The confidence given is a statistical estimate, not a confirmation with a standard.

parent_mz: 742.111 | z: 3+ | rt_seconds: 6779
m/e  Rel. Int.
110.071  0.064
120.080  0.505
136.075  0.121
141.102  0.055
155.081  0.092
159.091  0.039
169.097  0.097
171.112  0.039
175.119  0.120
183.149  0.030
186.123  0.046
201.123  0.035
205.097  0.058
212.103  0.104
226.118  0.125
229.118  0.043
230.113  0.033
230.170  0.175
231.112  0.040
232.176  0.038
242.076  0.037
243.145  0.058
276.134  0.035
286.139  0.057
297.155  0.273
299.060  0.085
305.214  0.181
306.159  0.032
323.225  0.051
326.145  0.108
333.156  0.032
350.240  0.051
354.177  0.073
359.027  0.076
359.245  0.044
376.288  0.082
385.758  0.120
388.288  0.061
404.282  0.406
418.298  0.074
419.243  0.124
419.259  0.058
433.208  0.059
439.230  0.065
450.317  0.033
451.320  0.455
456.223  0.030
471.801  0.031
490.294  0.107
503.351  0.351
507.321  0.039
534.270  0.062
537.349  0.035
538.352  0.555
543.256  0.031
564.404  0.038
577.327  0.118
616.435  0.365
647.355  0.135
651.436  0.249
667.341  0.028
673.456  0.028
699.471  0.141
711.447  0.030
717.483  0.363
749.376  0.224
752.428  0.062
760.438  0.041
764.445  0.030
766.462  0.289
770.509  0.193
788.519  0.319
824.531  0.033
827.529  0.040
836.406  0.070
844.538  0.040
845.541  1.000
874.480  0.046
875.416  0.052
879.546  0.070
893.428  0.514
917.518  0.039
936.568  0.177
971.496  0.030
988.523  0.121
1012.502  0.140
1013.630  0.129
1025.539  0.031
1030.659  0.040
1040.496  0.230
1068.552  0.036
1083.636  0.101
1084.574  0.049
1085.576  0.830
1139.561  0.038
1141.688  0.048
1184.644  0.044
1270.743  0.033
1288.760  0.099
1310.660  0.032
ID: [+304.2071]-VVLTAGPAQFGLDLSK[+304.2071], probability 0.99
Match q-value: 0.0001
Protein: ER degradation-enhancing alpha-mannosidase-like protein 3 (Edem3, Q2HXL6)
Protein positions: 662-677
Protein's organism: Mus musculus
Measured neutral mass: 2223.311 Da
Order not shown by the fragments: P7-A8
Assigned peaks:
845.541: b6+
538.352: y2+
120.080: F immonium
451.320: y1+
404.282: b1+
616.435: b3+
717.483: b4+
503.351: b2+
788.519: b5+
766.462: y4+
297.155: internal PAQ
651.436: y3+
770.509: b5-H2O+
305.214: cleaved tag
936.568: y6+
699.471: b4-H2O+
1013.630: b8+
226.118: internal AGP
212.103: internal TAG-H2O
1083.636: y7+
1288.760: b10+
169.097: internal PA
155.081: internal GP
376.288: a1+
354.177: internal GPAQ
879.546: y5+
433.208: internal FGLD
205.097: internal FG
286.139: internal GLD
141.102: internal PA-CO
1141.688: b9+
229.118: internal LD
827.529: b6-H2O+
171.112: internal GL
201.123: internal LS
276.134: internal QF
230.113: internal TAG
1270.743: b10-H2O+
333.156: internal QFG

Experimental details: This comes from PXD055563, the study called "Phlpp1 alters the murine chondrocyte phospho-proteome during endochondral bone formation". The biological material was derived from Mus musculus. Recorded for this sample: material: chondrocytes; extract: total protein (unenriched); fraction: 07. Digestion was done with trypsin. The peptides were measured on Orbitrap Fusion Lumos.